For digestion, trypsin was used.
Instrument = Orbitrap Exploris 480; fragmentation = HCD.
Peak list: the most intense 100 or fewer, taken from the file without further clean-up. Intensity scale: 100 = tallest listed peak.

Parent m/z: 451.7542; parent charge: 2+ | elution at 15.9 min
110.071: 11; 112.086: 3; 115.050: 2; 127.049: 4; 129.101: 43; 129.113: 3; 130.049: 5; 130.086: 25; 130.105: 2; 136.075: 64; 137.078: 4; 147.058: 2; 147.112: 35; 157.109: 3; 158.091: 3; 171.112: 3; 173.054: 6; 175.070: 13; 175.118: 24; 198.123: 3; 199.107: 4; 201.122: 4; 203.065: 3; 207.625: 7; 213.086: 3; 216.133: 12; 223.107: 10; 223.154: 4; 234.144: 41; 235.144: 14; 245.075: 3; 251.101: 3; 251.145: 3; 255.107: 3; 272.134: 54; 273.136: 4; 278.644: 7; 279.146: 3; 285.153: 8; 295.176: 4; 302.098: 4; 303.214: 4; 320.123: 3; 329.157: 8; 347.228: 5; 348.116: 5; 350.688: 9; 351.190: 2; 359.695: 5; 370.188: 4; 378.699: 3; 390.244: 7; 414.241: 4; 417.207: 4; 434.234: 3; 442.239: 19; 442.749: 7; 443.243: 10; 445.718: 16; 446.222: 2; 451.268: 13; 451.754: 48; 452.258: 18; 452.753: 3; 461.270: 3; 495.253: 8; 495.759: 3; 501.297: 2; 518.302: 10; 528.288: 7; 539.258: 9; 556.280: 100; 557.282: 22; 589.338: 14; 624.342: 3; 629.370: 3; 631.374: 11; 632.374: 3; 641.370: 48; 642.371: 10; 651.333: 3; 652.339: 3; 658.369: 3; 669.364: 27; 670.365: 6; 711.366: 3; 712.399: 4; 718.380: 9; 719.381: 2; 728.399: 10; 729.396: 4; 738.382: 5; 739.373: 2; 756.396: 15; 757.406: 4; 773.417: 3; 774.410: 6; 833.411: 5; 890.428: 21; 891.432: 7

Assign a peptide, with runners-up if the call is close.
RDGINISK [99%]

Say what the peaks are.
immonium R-NH3	112.09
y1-H2O	129.10
a1	129.11
y1-NH3	130.09
y1	147.11
int. GI	171.11
int. DG	173.05
int. IS	201.12
y2-H2O	216.13
y2	234.14
b2-NH3	255.11
b2	272.13
b2 isotope	273.14
b5^2	278.64
b5^2 isotope	279.15
int. GIN	285.15
b3	329.16
y3	347.23
b7-NH3^2	370.19
b7^2	378.70
a4	414.24
b4	442.24
parent-H2O^2	442.75
b4 isotope	443.24
parent^2	451.75
parent^2 isotope	452.26
y4	461.27
a5	528.29
b5-NH3	539.26
b5	556.28
b5 isotope	557.28
y6	631.37
y6 isotope	632.37
a6	641.37
a6 isotope	642.37
b6	669.36
b6 isotope	670.37
a7	728.40
b7-H2O	738.38
b7-NH3	739.37
b7	756.40
b7 isotope	757.41